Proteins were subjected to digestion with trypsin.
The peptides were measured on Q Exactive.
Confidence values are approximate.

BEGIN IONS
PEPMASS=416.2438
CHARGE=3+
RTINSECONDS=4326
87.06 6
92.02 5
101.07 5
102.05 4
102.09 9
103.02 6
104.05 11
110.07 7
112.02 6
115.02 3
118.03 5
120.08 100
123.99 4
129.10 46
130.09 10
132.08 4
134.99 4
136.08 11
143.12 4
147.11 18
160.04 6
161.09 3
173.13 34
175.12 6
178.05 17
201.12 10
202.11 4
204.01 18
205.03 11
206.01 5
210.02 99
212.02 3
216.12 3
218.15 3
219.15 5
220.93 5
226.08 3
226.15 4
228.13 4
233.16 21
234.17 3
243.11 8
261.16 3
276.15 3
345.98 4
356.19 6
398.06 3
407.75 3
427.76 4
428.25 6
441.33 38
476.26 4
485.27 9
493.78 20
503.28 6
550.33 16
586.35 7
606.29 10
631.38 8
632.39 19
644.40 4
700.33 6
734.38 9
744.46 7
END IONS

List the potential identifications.
FLNQIKVQEK
Match probability: 99%

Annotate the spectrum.
* 147.11 = y1
* 276.15 = y2
* 503.28 = y4
* 631.38 = y5
* 744.46 = y6
* 493.78 = y8^2
* 550.33 = y9^2
* 261.16 = b2
* 129.10 = y1-18
* 130.09 = y1-17
* 485.27 = y4-18
* 427.76 = y7-18^2
* 428.25 = y7-17^2
* 233.16 = a2
* 356.19 = int. LNQ
* 87.06 = N immonium
* 101.07 = Q immonium
* 102.05 = E immonium
* 120.08 = F immonium

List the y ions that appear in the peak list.
y1, y2, y4, y5, y6, y8 and y9.